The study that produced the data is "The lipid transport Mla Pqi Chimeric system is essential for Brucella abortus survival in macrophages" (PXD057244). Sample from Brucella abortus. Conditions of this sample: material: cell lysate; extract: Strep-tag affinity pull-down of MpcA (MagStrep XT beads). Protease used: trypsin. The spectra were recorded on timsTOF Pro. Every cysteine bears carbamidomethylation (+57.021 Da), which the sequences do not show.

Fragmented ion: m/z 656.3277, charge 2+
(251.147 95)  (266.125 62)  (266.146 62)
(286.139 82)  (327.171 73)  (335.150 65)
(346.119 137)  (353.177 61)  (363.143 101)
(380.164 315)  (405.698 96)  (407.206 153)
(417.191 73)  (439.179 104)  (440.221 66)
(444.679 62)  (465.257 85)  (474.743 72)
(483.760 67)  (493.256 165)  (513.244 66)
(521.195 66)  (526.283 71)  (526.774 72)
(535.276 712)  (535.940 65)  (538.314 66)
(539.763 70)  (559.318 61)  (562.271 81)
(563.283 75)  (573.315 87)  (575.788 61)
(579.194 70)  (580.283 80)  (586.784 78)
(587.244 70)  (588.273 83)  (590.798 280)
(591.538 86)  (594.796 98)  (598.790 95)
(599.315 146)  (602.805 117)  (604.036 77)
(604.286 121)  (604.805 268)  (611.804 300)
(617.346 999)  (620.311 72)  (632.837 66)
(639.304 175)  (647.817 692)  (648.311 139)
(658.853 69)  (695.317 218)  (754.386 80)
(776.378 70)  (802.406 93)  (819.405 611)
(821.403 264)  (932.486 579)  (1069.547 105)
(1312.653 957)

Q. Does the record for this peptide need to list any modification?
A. Negative.

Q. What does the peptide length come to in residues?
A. The peptide has 11 residues.

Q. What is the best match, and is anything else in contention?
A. NQHLSDPITMR (secure)

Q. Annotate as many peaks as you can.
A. 266.125 is internal QH | 363.143 is b3-NH3 | 380.164 is b3 | 407.206 is y3 | 465.257 is a4 | 493.256 is b4 | 535.276 is y9 2+ | 562.271 is b5-H2O | 580.283 is b5 | 590.798 is y10-NH3 2+ | 599.315 is y10 2+ | 617.346 is y5 | 647.817 is precursor-NH3 2+ | 695.317 is b6 | 819.405 is y7 | 932.486 is y8 | 1069.547 is y9

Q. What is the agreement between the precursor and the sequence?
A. Calculation gives m/z 656.3273, hence an error of +0.6 ppm.

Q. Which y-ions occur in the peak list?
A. y3, y5, y7, y8, y9 and y10.

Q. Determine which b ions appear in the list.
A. b3, b4, b5 and b6.

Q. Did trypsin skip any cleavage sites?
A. No missed cleavages.